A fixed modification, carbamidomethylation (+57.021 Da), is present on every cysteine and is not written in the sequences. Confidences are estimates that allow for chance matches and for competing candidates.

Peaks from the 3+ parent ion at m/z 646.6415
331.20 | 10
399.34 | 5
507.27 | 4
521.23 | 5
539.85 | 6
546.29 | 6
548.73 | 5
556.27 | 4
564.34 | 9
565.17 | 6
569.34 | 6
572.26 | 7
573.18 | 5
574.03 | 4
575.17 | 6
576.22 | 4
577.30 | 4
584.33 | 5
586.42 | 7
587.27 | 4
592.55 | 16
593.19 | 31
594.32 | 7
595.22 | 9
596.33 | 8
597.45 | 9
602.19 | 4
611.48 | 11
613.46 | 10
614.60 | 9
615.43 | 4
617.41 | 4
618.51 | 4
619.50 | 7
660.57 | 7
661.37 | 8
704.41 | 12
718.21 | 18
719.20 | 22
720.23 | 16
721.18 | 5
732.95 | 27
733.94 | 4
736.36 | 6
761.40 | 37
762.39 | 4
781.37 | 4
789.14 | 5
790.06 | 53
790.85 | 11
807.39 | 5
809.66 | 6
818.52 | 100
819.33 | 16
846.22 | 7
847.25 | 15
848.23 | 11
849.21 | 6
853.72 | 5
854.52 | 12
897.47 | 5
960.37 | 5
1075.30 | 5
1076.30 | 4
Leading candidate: GSSAGGGGSGAAAATAATAGGQHR(+10.01) - almost certain
Mods: a heavy SILAC label on R24
Elemental formula: C68[13C]6H122N26[15N]4O31
Calculated monoisotopic mass: 1936.8975 Da
Mass error: +2.7 ppm
Matched intensity: 43%
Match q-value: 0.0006
Protein: Interferon-related developmental regulator 1 (IFRD1, O00458)
Protein's organism: Homo sapiens
Residues the ladder does not order: G1-S2, S3-A4, S9-A16, T18-A19, G21-R24
Identified fragments: y20^2 818.52 | y19^2 790.06 | y18^2 761.40 | y17^2 732.95 | y7-17 719.20 | a11 or y7-18 718.21 | y16^2 704.41 | y5 564.34 | y7 736.36 | y22^2 897.47 | y8 807.39 | y4 507.27

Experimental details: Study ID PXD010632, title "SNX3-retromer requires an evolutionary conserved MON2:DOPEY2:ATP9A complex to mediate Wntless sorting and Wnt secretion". The specimen is from Homo sapiens. The sample: strain: RPE-1; material: cell lysate; extract: GFP nanotrap immunoprecipitation; silac channels: GFP (light), GFP-SNX3 (medium), GFP-SNX12 (heavy). The protein sample was treated with trypsin for digestion. Recorded with CID fragmentation (instrument: LTQ Orbitrap Velos). Fragments were measured at unit resolution, so match them within 0.5 m/z.